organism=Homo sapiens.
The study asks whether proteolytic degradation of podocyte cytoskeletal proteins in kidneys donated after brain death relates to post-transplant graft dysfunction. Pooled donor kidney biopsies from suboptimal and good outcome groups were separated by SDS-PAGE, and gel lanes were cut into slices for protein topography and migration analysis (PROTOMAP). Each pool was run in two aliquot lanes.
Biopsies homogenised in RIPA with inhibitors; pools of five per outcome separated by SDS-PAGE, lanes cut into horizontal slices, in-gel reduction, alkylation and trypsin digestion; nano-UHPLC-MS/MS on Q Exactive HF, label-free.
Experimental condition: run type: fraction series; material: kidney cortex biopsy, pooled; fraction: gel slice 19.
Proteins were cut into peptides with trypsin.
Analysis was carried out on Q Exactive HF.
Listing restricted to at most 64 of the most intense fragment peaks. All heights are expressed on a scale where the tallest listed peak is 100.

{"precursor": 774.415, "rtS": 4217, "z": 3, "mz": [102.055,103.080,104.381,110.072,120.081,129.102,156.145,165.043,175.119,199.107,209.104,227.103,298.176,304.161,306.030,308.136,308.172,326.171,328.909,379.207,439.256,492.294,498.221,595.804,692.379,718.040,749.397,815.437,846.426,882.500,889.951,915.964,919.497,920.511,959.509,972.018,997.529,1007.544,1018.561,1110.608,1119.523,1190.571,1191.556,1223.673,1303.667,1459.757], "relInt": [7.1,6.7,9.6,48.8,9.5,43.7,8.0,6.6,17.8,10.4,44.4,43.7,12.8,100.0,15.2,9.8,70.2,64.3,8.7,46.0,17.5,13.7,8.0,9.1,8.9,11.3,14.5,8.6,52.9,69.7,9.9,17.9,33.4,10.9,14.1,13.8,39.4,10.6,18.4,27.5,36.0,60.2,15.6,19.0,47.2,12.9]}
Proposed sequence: VAHALAEGLGVIAC[Carbamidomethyl]IGEKLDER (prob. 0.99)
Modifications: carbamidomethylation on C14; Monoisotopic mass: 2320.2209 Da; Share of listed intensity explained: 55%; Bond coverage: 13 of 21; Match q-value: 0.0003; Order not fixed by the main ion series: V1-H3, A6-E7, A13-C14, G16-D20
Fragment annotation: 102.055 Imm-E, 110.072 Imm-H, 175.119 y1, 209.104 int AH, 304.161 y2, 308.172 b3, 379.207 b4, 492.294 b5, 595.804 y10^2+, 692.379 b7, 749.397 b8, 815.437 y15^2+, 846.426 y7, 919.497 b10, 959.509 y8, 972.018 y18^2+, 1007.544 y19^2+, 1018.561 b11, 1190.571 y10, 1303.667 y11, 1459.757 y13